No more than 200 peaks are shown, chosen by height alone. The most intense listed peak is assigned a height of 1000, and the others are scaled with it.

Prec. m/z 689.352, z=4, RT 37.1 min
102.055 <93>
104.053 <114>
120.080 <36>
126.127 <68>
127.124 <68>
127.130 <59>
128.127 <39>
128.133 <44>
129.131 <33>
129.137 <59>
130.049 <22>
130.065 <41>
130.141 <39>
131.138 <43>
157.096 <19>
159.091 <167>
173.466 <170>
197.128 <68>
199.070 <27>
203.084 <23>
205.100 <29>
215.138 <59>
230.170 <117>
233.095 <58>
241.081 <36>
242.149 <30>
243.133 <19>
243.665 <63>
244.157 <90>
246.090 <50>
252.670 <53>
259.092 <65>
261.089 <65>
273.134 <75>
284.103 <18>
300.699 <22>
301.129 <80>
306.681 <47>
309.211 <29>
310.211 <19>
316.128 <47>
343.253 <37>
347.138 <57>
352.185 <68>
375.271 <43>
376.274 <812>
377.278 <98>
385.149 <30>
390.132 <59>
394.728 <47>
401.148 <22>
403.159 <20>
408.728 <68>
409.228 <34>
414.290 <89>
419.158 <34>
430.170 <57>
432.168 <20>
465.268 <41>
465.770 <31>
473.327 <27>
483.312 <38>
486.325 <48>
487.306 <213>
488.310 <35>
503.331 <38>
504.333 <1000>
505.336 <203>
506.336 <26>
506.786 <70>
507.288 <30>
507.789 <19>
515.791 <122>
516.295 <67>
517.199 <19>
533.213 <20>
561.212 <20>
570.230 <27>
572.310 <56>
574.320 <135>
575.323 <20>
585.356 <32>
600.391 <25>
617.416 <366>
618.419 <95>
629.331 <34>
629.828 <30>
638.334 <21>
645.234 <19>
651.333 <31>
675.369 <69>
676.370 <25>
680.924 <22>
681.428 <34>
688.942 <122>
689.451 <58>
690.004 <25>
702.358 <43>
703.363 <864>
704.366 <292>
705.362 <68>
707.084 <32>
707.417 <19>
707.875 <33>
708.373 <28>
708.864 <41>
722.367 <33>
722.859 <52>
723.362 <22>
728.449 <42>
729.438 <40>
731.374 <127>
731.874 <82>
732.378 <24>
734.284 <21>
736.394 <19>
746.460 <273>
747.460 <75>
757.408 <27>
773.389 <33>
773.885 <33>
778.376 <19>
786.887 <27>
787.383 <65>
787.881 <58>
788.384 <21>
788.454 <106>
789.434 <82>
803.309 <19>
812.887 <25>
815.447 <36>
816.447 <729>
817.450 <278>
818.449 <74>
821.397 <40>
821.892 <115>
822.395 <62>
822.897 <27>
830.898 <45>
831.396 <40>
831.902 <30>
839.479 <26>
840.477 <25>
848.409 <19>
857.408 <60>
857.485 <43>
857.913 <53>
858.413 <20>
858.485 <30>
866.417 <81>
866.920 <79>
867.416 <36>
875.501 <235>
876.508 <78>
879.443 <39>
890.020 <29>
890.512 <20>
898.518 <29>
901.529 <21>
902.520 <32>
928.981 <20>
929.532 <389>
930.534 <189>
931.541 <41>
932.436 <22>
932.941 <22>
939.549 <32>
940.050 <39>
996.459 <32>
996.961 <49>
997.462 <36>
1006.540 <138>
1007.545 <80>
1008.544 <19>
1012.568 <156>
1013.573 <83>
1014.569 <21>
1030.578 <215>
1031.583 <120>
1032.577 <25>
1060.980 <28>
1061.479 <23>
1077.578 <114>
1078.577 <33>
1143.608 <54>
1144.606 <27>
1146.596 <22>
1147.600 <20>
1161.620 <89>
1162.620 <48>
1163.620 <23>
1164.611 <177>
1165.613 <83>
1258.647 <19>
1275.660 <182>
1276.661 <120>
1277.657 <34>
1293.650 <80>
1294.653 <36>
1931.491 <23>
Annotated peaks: y1 (376.274), y2 (504.333), y2++ (252.670), y3 (617.416), y3++ (309.211), y4 (746.460), y5 (875.501), y6 (1006.540), y7 (1077.578), y8 (1164.611), y9 (1293.650), b1 (343.253), b2 (414.290), b3 (574.320), b4 (703.363), b5 (816.447), b6 (929.532), b7 (1030.578), b8 (1161.620), b9 (1275.660), y2-H2O (486.325), y2-NH3 (487.306), y2-NH3++ (244.157), y3-NH3 (600.391), y3-NH3++ (300.699), y4-H2O (728.449), y4-NH3 (729.438), y5-H2O (857.485), y8-H2O (1146.596), b7-H2O (1012.568), b8-H2O (1143.608), a4 (675.369), a5 (788.454), a6 (901.529), int. LT-H2O (197.128), int. AM (203.084), int. TM-CO (205.100), int. LT (215.138), int. TM (233.095), int. EE-H2O (241.081), int. LQ (242.149), int. EI (243.133), int. MN (246.090), int. EE (259.092), int. ME (261.089), int. NW-CO (273.134), int. NW (301.129), int. WE (316.128), int. TMN (347.138), int. WES-H2O (385.149), int. MEE (390.132), int. WES (403.159), int. ESAM (419.158), int. NWE (430.170), int. MNW (432.168), int. NWES (517.199), int. TMNW (533.213), int. MNWE (561.212), immonium E (102.055), immonium M (104.053), immonium W (159.091), whole tag (230.170), reporter ion (126.127), reporter ion (127.124), reporter ion (127.130), reporter ion (128.127), reporter ion (128.133), reporter ion (129.131), reporter ion (129.137), reporter ion (130.141), reporter ion (131.138), y1 isotope (377.278), y2-NH3 isotope (488.310), y2 isotope (505.336), y2 2nd isotope (506.336), b3 isotope (575.323), y3 isotope (618.419), a4 isotope (676.370), b4 isotope (704.366), y4 isotope (747.460), b5 isotope (817.450), b5 2nd isotope (818.449), y5-H2O isotope (858.485), y5 isotope (876.508), b6 isotope (930.534), b6 2nd isotope (931.541), y6 isotope (1007.545), y6 2nd isotope (1008.544), b7-H2O isotope (1013.573), b7-H2O 2nd isotope (1014.569), b7 isotope (1031.583), y7 isotope (1078.577), b8-H2O isotope (1144.606), y8-H2O isotope (1147.600), b8 isotope (1162.620), b8 2nd isotope (1163.620), y8 isotope (1165.613), b9 isotope (1276.661), b9 2nd isotope (1277.657), y9 isotope (1294.653)
Top candidate: (tmt)-LAC(cam)EILTMNWESAMEELQK(tmt) [99%]
Modifications: a TMT 6/10/11-plex tag on the N-terminus, carbamidomethylation on C3 and a TMT 6/10/11-plex tag on K19
Molecular formula: C114[13C]8H198N26[15N]2O37S3
Theoretical neutral mass: 2753.3844 Da
Matched intensity: 73%
Protein: Eukaryotic translation initiation factor 3 subunit E (INT6, G0S383)
Location: 192-210
Protein's organism: Chaetomium thermophilum
Observed mass: 2753.379 Da
Stretches of unproven order: none

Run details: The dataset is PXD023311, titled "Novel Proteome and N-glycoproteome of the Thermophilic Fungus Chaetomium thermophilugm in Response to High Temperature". organism=Thermochaetoides thermophila. Digestion enzyme: trypsin. Fragmentation: HCD; instrument: Q Exactive Plus.